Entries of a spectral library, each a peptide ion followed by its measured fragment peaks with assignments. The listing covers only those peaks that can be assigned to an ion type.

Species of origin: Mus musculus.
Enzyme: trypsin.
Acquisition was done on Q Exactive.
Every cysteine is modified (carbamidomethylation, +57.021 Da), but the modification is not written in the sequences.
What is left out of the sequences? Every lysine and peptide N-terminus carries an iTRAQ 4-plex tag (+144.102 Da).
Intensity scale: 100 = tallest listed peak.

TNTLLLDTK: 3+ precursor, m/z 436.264
```
145.108 18% <whole tag>
201.123 3% <int. LD-CO>
218.161 4% <a1>
229.118 3% <int. LD>
246.157 10% <b1>
291.215 54% <y1>
360.200 16% <b2>
374.252 9% <y2-H2O>
392.262 100% <y2>
433.253 15% <a3>
443.237 87% <b3-H2O>
461.248 56% <b3>
489.278 19% <y3-H2O>
507.289 38% <y3>
546.338 14% <a4>
556.321 20% <b4-H2O>
574.332 33% <b4>
602.364 5% <y4-H2O>
620.374 15% <y4>
687.416 9% <b5>
733.458 4% <y5>
```
Estimated confidence: confident

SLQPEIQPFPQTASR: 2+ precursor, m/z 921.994
```
101.071 10% <Q immonium>
120.081 10% <F immonium>
145.108 92% <whole tag>
175.119 45% <y1>
204.146 25% <a1>
232.141 82% <b1>
262.150 9% <y2>
317.230 20% <a2>
327.214 10% <b2-H2O>
333.187 11% <y3>
345.225 61% <b2>
445.290 43% <a3>
468.245 12% <int. LQPE>
473.284 100% <b3>
641.338 16% <y6-H2O>
642.322 20% <y6-NH3>
659.348 81% <y6>
699.382 15% <b5>
903.467 44% <y8>
1144.603 10% <y10>
1353.688 11% <y12-NH3>
1370.706 33% <y12>
1481.743 10% <y13-NH3>
```
Estimated confidence: confident